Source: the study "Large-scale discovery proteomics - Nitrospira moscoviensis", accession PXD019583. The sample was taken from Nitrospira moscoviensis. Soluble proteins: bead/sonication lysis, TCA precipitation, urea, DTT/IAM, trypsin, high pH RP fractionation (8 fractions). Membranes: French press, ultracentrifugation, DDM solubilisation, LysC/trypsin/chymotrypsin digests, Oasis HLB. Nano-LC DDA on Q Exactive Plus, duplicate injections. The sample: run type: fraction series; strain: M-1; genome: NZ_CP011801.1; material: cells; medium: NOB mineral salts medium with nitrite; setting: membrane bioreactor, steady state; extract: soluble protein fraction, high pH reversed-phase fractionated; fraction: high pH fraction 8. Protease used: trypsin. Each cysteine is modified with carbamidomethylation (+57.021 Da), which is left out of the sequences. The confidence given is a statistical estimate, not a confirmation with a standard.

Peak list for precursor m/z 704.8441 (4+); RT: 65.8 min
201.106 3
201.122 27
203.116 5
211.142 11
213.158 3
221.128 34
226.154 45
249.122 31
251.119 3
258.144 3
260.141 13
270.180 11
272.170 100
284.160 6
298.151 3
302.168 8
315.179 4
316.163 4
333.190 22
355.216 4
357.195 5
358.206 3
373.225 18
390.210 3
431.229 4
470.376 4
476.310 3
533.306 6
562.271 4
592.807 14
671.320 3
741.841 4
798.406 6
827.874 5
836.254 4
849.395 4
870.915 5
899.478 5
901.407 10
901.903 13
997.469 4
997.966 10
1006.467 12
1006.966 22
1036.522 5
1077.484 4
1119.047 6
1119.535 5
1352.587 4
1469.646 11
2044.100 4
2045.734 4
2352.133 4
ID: TVTFMPKPIFGDNGSGMHTHQSIWK
Confidence: fairly high
Molecular formula: C127H190N34O35S2
Precursor error: -3.6 ppm
Explained intensity: 34%
Protein: Glutamine synthetase (glnA, A0A0K2G9R8)
Protein positions: 251-275
Precursor neutral mass: 2815.347 Da
Residues whose order the peaks leave open: T1-V2, F4-M5, P6-K7, P8-I9, G11-D12, N13-M17, T19-Q21, S22-I23, W24-K25
Fragment annotation:
ion	m/z
y2	333.190
y4	533.306
y7	899.478
y8	1036.522
y13++	741.841
y15++	827.874
y16++	901.407
y18++	1006.467
y18+++	671.320
y20++	1119.047
b2	201.122
b3	302.168
y2-H2O	315.179
y2-NH3	316.163
y18-H2O++	997.469
y18-NH3++	997.966
b3-H2O	284.160
b4-H2O	431.229
b5-H2O	562.271
internal MPK	357.195
y16++ iso1	901.903
y18++ iso1	1006.966